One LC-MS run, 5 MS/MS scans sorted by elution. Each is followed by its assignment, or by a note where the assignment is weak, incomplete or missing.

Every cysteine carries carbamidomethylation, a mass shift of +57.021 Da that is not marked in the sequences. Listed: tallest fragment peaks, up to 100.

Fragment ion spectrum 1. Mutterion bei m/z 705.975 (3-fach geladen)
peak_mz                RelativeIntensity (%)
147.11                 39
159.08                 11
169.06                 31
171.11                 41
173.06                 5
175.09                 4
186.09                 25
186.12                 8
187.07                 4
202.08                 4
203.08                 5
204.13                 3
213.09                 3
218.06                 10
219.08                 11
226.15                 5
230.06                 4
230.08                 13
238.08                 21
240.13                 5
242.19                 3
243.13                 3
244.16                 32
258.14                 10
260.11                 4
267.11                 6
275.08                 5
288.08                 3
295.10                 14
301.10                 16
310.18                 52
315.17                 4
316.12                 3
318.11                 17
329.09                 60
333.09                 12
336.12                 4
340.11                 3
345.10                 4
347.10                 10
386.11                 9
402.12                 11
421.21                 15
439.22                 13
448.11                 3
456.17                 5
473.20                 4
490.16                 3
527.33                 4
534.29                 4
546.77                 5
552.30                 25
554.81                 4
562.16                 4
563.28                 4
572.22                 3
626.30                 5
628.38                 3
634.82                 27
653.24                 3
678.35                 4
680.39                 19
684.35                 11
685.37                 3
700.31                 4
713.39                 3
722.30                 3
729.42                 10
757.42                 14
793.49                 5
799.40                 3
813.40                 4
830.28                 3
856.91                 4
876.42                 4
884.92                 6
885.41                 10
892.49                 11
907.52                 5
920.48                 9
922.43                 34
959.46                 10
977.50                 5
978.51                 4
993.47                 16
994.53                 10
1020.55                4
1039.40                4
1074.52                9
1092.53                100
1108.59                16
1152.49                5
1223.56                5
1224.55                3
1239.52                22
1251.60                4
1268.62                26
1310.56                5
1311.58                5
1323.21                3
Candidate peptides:
1) EGCGDDNVCNSNLKLEYK with an M+1 precursor	0.90
Assigned peaks:
| m/z | ion |
|---|---|
| 147.11 | y1 |
| 159.08 | a2 |
| 169.06 | b2-H2O |
| 187.07 | b2 |
| 275.08 | int. GCG |
| 288.08 | int. GDD |
| 310.18 | y2 |
| 315.17 | int. SNL |
| 316.12 | int. NSN |
| 329.09 | b3-H2O |
| 333.09 | int. CGD |
| 345.10 | int. DDN |
| 347.10 | b3 |
| 386.11 | b4-H2O |
| 402.12 | int. GDDN |
| 421.21 | y3-H2O |
| 439.22 | y3 |
| 448.11 | int. CGDD |
| 534.29 | y4-H2O |
| 552.30 | y4 |
| 554.81 | y9^2 |
| 626.30 | y10-NH3^2 |
| 634.82 | y10^2 |
| 680.39 | y5 |
| 684.35 | y11^2 |
| 793.49 | y6 |
| 884.92 | y15^2 |
| 907.52 | y7 |
| 1108.59 | y9 |
| 1251.60 | y10-NH3 |
| 1268.62 | y10 |

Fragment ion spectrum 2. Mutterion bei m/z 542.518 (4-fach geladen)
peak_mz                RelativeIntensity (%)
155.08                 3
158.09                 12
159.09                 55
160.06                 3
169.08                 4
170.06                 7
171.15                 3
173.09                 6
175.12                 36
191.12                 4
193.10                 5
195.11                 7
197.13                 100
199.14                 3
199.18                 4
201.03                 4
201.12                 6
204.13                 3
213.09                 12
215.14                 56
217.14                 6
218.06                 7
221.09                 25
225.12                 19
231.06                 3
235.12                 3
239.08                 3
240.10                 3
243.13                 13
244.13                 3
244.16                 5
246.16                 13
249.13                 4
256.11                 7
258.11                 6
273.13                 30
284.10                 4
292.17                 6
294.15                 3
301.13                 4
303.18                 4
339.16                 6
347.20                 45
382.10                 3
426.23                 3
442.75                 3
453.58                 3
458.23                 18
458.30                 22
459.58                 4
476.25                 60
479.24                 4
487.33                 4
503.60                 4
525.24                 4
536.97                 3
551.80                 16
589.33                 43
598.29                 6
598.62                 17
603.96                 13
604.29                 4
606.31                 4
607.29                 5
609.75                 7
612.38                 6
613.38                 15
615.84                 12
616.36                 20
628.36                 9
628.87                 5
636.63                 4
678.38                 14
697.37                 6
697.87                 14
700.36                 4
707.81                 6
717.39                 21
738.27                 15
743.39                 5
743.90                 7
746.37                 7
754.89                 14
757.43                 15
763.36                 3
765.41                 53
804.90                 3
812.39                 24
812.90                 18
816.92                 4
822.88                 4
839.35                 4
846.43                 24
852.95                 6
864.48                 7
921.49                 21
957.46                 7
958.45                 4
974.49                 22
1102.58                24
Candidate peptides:
1) ELNWDDYKKQEQLETAR with an M+1 precursor	0.90
Assigned peaks:
| m/z | ion |
|---|---|
| 155.08 | int. TA-H2O |
| 158.09 | y1-NH3 |
| 159.09 | imm W |
| 173.09 | int. TA |
| 175.12 | y1 |
| 215.14 | a2 |
| 225.12 | b2-H2O |
| 231.06 | int. DD |
| 240.10 | int. QE-H2O |
| 243.13 | b2 |
| 246.16 | y2 |
| 258.11 | int. QE |
| 273.13 | int. NW-CO |
| 292.17 | int. YK |
| 301.13 | int. NW |
| 339.16 | b3-H2O |
| 347.20 | y3 |
| 458.23 | y4-H2O |
| 476.25 | y4 |
| 479.24 | y8-NH3^2 |
| 503.60 | y12^3 |
| 525.24 | b4-H2O |
| 551.80 | y9^2 |
| 589.33 | y5 |
| 603.96 | y14^3 |
| 607.29 | b14^3 |
| 615.84 | y10^2 |
| 697.37 | y11^2 |
| 697.87 | y11^2 M+1 |
| 700.36 | y6-NH3 |
| 717.39 | y6 |
| 746.37 | y12-NH3^2 |
| 754.89 | y12^2 |
| 812.39 | y13^2 |
| 846.43 | y7 |
| 957.46 | y8-NH3 |
| 974.49 | y8 |
| 1102.58 | y9 |

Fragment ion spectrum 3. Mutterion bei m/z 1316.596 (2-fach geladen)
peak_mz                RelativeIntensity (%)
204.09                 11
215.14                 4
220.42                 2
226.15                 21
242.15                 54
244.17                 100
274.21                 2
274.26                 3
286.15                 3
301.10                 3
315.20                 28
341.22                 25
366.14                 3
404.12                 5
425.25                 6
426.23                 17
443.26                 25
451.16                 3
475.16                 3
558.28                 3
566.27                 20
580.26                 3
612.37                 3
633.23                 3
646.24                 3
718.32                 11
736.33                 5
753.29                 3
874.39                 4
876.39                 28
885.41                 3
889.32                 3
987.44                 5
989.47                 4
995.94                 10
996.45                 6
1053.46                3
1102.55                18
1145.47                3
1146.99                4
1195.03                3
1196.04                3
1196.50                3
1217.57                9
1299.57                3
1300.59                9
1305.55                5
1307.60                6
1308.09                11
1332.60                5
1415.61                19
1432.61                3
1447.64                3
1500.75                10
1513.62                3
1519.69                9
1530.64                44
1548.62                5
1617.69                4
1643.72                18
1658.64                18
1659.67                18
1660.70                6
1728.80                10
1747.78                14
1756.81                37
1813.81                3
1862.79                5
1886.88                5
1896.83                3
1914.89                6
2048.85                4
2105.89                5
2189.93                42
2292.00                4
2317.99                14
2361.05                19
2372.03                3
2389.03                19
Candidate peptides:
1) LQVWDQDSGRDDDLLGTCDQAPK	0.99
Assigned peaks:
| m/z | ion |
|---|---|
| 226.15 | y2-H2O |
| 242.15 | b2 |
| 244.17 | y2 |
| 286.15 | int. VW |
| 315.20 | y3 |
| 341.22 | b3 |
| 404.12 | int. CDQ |
| 425.25 | y4-H2O |
| 426.23 | y4-NH3 |
| 443.26 | y4 |
| 475.16 | int. CDQA |
| 558.28 | y5 |
| 718.32 | y6 |
| 874.39 | y16^2 |
| 876.39 | y8 |
| 885.41 | b7 |
| 987.44 | y18-NH3^2 |
| 989.47 | y9 |
| 995.94 | y18^2 |
| 1053.46 | y19^2 |
| 1102.55 | y10 |
| 1195.03 | b21^2 |
| 1217.57 | y11 |
| 1300.59 | b11 |
| 1307.60 | prec-H2O^2 |
| 1308.09 | prec-NH3^2 |
| 1332.60 | y12 |
| 1415.61 | b12 |
| 1447.64 | y13 |
| 1513.62 | b13-NH3 |
| 1530.64 | b13 |
| 1643.72 | b14 |
| 1728.80 | a15 |
| 1747.78 | y16 |
| 1756.81 | b15 |
| 1813.81 | b16 |
| 1862.79 | y17 |
| 1886.88 | a17 |
| 1914.89 | b17 |
| 2105.89 | y19 |
| 2189.93 | b19 |
| 2292.00 | y20 |
| 2317.99 | b20 |
| 2372.03 | b21-NH3 |
| 2389.03 | b21 |

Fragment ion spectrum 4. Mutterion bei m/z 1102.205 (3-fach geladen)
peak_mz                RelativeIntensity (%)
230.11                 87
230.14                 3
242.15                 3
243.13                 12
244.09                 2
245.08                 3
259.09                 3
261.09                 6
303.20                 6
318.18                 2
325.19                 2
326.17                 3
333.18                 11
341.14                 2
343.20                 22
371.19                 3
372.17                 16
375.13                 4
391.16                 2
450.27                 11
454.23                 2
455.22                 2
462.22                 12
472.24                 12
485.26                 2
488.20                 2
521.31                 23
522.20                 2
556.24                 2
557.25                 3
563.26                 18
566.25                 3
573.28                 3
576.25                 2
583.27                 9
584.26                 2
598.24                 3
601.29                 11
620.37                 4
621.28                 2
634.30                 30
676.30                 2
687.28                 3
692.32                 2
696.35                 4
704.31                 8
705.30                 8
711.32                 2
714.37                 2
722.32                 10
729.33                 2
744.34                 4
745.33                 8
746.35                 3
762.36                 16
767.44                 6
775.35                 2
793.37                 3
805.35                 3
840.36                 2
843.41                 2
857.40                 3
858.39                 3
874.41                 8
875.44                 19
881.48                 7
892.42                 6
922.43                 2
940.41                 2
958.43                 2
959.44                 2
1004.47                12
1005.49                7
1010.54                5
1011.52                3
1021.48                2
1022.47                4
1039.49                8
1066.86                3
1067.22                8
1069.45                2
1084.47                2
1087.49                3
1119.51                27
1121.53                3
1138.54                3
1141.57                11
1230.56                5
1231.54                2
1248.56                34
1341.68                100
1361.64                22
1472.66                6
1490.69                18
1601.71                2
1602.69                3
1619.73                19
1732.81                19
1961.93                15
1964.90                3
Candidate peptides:
1) RALEQQVEEMKTQLEELEDELQATEDAK with an M+1 precursor	0.75
2) R[+0.9840]ALEQQVEEMKTQLEELEDELQATEDAK	0.10
3) something else	0.15
Assigned peaks for the leading candidate:
| m/z | ion |
|---|---|
| 325.19 | int. TQL-H2O |
| 333.18 | y3 |
| 343.20 | int. TQL |
| 371.19 | int. LEQ |
| 372.17 | int. LEE |
| 462.22 | y4 |
| 472.24 | int. TQLE |
| 485.26 | int. LEEL |
| 563.26 | y5 |
| 634.30 | y6 |
| 744.34 | y7-H2O |
| 745.33 | y7-NH3 |
| 762.36 | y7 |
| 858.39 | y15-NH3^2 |
| 875.44 | y8 |
| 922.43 | y16-NH3^2 |
| 1004.47 | y9 |
| 1119.51 | y10 |
| 1141.57 | b19-H2O^2 |
| 1230.56 | y11-H2O |
| 1231.54 | y11-NH3 |
| 1248.56 | y11 |
| 1361.64 | y12 |
| 1472.66 | y13-H2O |
| 1490.69 | y13 |
| 1601.71 | y14-H2O |
| 1602.69 | y14-NH3 |
| 1619.73 | y14 |
| 1732.81 | y15 |
| 1961.93 | y17 |

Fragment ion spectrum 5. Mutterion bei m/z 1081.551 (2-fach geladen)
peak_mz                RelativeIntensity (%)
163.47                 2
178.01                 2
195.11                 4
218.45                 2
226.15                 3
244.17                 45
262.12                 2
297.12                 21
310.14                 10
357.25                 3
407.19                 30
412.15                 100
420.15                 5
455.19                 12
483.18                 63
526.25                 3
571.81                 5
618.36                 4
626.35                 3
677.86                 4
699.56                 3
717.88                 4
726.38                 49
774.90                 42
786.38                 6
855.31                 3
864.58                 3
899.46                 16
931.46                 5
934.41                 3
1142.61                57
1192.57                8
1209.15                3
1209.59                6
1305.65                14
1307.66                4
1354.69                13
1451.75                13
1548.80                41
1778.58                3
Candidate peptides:
1) QGQDAIPPPDPGEQIFNLPK with an M+1 precursor	0.85
2) something else	0.15
Assigned peaks:
| m/z | ion |
|---|---|
| 195.11 | int. PP |
| 226.15 | y2-H2O |
| 244.17 | y2 |
| 262.12 | int. FN |
| 297.12 | b3-NH3 |
| 310.14 | int. PPD |
| 357.25 | y3 |
| 407.19 | int. PPPD |
| 412.15 | b4-NH3 |
| 483.18 | b5-NH3 |
| 571.81 | y10^2 |
| 618.36 | y5 |
| 677.86 | y12^2 |
| 726.38 | y13^2 |
| 774.90 | y14^2 |
| 1142.61 | y10 |
| 1354.69 | y12 |
| 1451.75 | y13 |
| 1548.80 | y14 |

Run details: The material is from Homo sapiens. Recorded for this sample: clinical group: rheumatoid arthritis; material: CD56+ NK cells; method: LC-MS/MS Q Exactive. The proteins underwent trypsin digestion. Fragmentation method: HCD.